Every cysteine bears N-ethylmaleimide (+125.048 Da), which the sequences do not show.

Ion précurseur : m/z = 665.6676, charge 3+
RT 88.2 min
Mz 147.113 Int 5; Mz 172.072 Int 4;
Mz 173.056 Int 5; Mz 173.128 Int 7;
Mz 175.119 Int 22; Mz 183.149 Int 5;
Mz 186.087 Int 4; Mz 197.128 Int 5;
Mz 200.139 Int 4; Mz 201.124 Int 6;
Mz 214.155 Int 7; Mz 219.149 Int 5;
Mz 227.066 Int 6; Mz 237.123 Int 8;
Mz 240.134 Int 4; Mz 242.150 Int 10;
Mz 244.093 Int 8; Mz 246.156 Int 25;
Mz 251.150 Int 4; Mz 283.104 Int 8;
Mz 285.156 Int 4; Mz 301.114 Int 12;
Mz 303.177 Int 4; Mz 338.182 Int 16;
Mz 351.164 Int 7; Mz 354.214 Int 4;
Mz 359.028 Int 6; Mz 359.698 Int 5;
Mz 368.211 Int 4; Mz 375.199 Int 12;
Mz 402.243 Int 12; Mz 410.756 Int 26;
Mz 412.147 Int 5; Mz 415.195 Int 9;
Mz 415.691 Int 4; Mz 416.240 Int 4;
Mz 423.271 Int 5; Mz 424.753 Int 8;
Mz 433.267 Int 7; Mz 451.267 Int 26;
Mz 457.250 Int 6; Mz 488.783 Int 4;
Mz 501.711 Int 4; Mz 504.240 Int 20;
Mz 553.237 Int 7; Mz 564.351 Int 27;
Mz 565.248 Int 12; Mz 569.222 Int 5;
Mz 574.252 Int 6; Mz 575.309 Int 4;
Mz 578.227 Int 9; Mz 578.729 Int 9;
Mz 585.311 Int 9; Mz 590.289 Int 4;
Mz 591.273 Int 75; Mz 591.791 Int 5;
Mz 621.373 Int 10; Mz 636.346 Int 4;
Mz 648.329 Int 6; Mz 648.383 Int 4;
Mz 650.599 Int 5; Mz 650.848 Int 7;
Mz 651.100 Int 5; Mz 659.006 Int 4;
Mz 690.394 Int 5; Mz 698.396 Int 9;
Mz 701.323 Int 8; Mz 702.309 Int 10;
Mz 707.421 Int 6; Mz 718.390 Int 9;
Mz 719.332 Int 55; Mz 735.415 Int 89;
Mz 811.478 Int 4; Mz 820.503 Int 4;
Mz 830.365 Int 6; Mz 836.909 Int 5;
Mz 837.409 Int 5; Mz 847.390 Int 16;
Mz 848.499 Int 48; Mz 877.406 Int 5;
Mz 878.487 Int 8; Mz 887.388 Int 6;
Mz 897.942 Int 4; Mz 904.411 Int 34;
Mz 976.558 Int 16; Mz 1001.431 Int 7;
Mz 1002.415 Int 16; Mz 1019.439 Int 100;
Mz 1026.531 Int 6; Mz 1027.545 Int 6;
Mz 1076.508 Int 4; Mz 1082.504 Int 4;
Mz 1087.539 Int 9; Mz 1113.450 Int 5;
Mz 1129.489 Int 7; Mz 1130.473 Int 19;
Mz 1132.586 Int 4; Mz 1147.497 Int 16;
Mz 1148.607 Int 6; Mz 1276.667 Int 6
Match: VTHLLGNIQN[Deamidated]GQQSEEAR [very strong]
Modified residues: deamidation on N10; Elemental formula: C82H135N27O31; Share of listed intensity explained: 75%; Cleavages seen: 16 of 17; From protein: FI07923p (Karybeta3, Q9VN44); Residues: 39-56; Taxon: Drosophila melanogaster; Precursor neutral mass: 1993.981 Da; Order not shown by the fragments: V1-T2
Identified fragments: 172.072 int(GN), 173.056 int(N[Deamidated]G), 173.128 a2, 175.119 y1, 186.087 int(GQ), 201.124 b2, 214.155 int(IQ-CO), 242.150 int(IQ), 244.093 int(QN[Deamidated]), 246.156 y2, 251.150 int(HL), 285.156 int(LGN), 301.114 int(QN[Deamidated]G), 338.182 b3, 351.164 y6-H2O^2+, 359.698 b7-NH3^2+, 368.211 b7^2+, 375.199 y3, 415.195 y7-H2O^2+, 416.240 b8-NH3^2+, 423.271 a4, 424.753 b8^2+, 451.267 b4, 488.783 b9^2+, 501.711 y9-NH3^2+, 504.240 y4, 564.351 b5, 565.248 y10-H2O^2+, 574.252 y10^2+, 591.273 y5, 621.373 b6, 701.323 y6-H2O, 702.309 y6-NH3, 707.421 a7, 718.390 b7-NH3, 719.332 y6, 735.415 b7, 820.503 a8, 830.365 y7-NH3, 847.390 y7, 848.499 b8, 887.388 y8-NH3, 897.942 y16^2+, 904.411 y8, 976.558 b9, 1001.431 y9-H2O, 1002.415 y9-NH3, 1019.439 y9, 1129.489 y10-H2O, 1130.473 y10-NH3, 1147.497 y10, 1148.607 b11, 1276.667 b12

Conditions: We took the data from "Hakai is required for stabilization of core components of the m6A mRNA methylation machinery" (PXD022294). Species of origin: Drosophila melanogaster. Experimental condition: strain: S2R+; material: cells; genotype: control knockdown (lacZ dsRNA). Protease used: trypsin. Acquisition details: instrument Q Exactive Plus, fragmentation HCD.